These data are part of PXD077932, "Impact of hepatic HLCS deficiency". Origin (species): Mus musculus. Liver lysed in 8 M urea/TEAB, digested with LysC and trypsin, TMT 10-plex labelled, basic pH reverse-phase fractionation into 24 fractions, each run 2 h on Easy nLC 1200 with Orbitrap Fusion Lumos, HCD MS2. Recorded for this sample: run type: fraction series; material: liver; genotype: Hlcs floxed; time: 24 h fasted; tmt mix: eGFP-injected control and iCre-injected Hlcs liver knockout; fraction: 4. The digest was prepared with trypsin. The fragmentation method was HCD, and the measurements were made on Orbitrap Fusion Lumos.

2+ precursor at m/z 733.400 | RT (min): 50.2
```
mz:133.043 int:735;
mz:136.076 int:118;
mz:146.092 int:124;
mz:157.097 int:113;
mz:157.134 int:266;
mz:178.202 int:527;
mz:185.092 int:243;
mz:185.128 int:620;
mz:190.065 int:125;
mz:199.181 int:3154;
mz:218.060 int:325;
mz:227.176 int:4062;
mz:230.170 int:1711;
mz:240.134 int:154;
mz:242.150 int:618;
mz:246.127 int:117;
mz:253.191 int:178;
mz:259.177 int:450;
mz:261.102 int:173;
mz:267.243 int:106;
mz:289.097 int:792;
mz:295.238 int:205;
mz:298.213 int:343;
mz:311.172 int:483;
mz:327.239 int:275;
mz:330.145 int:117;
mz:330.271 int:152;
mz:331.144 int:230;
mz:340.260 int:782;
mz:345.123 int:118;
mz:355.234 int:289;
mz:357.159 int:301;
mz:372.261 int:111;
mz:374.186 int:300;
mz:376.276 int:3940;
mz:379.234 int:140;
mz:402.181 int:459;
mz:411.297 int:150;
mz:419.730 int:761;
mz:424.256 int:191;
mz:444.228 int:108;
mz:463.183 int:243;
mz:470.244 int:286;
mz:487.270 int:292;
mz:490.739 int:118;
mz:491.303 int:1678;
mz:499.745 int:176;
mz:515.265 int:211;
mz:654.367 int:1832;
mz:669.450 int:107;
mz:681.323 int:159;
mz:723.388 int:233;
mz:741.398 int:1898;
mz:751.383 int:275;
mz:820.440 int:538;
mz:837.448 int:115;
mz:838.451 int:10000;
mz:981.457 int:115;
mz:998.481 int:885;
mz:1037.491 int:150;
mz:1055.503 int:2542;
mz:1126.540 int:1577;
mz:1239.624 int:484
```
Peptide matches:
* ILLAGC[Carbamidomethyl]PSYDK[TMT6plex] | very high, 99%
Molecular formula: C63[13C]4H109N14[15N]O19S
Backbone bonds with an ion: 9 of 10
Organism: Mus musculus
Observed mass: 1464.785 Da
Peaks accounted for: 838.451: y5, 227.176: b2, 376.276: y1, 199.181: a2, 1055.503: y7, 741.398: y4, 654.367: y3, 230.170: tag ion, 491.303: y2, 1126.540: y8, 998.481: y6, 289.097: int AGC[Carbamidomethyl], 340.260: b3, 419.730: y5²⁺, 133.043: imm. C(cam), 185.128: int LA, 242.150: int LAG, 820.440: y5-H2O, 1239.624: y9, 402.181: int LAGC[Carbamidomethyl], 298.213: int LLA, 218.060: int GC[Carbamidomethyl], 355.234: int LLAG, 157.134: int LA-CO, 463.183: int PSYD, 185.092: int PS, 723.388: y4-H2O, 499.745: y6²⁺, 411.297: b4, 1037.491: y7-H2O, 190.065: int GC[Carbamidomethyl]-CO, 345.123: int C[Carbamidomethyl]PS, 490.739: y6-H2O²⁺, 136.076: imm. Y, 981.457: y6-NH3, 157.097: int PS-CO